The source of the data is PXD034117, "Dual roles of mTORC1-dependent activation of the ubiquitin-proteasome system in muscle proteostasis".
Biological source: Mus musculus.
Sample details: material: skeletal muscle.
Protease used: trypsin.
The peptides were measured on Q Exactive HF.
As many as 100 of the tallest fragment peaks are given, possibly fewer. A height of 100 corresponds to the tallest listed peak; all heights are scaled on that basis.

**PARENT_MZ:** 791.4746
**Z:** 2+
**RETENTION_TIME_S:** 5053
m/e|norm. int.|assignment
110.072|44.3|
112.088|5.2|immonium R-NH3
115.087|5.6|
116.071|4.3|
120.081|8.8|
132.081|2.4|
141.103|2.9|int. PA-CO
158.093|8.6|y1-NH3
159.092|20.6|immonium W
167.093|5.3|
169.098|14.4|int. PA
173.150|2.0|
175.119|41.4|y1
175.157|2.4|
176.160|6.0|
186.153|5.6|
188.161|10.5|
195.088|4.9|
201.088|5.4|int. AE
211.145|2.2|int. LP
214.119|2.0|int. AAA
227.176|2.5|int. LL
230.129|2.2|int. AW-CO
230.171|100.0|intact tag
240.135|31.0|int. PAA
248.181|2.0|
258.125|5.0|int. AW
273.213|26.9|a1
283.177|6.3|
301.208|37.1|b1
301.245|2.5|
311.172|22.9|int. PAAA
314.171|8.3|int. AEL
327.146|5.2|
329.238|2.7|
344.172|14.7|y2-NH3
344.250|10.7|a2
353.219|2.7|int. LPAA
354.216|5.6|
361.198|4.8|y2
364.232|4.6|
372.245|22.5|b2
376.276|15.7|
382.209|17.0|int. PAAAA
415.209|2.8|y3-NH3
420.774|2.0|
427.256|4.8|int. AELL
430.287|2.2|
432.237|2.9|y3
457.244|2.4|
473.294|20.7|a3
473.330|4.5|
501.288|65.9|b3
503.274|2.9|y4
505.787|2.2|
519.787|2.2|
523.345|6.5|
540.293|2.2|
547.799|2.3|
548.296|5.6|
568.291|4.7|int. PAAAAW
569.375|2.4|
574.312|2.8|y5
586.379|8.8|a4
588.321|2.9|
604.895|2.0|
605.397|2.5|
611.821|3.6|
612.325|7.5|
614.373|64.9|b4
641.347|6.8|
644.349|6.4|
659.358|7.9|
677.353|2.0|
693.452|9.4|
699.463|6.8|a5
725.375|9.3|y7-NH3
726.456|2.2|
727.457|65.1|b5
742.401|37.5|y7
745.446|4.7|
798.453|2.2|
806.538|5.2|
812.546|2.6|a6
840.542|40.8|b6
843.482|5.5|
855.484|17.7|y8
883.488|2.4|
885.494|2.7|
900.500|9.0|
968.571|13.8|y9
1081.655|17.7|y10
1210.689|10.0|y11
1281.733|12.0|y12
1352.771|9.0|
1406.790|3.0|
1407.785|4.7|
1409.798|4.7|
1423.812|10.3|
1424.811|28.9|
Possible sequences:
  (tmt)-AAELLLPAAAAWR (99%)
Formula: C71[13C]4H121N18[15N]O18
Precursor error: +6.6 ppm
Protein match: Queuosine 5'-phosphate N-glycosylase/hydrolase (QNG1, G3X8U3)
Species: Mus musculus
Measured neutral mass: 1580.935 Da
Order taken from the database: P7-A8